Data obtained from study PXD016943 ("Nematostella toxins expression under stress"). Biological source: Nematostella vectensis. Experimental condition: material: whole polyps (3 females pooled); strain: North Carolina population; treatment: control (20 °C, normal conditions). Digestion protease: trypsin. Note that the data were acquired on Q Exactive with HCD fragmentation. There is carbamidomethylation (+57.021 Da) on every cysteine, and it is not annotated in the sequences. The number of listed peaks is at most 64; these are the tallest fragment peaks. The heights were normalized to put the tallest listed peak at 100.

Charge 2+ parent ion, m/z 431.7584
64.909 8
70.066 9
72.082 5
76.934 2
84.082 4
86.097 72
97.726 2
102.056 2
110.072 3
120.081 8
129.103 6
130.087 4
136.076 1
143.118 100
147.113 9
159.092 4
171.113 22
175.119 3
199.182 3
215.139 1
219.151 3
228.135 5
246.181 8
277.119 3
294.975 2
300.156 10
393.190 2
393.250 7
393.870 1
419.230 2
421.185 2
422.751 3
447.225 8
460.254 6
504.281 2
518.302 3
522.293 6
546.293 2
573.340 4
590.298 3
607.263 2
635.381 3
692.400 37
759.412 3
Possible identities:
  GLGLEFVK	uncertain
  GIGLEFVK	uncertain
I/L variants: identical fragment masses.
Measured neutral mass: 861.502 Da
Ion assignments for the leading candidate: 72.082 (V immonium); 84.082 (K-NH3 immonium); 86.097 (L/I immonium); 102.056 (E immonium); 120.081 (F immonium); 129.103 (y1-H2O); 130.087 (y1-NH3); 143.118 (a2); 147.113 (y1); 171.113 (b2); 228.135 (b3); 246.181 (y2); 277.119 (EF internal); 300.156 (GLE internal); 393.250 (y3); 422.751 (precursor-H2O++); 447.225 (GLEF internal); 504.281 (y4-H2O); 522.293 (y4); 635.381 (y5); 692.400 (y6)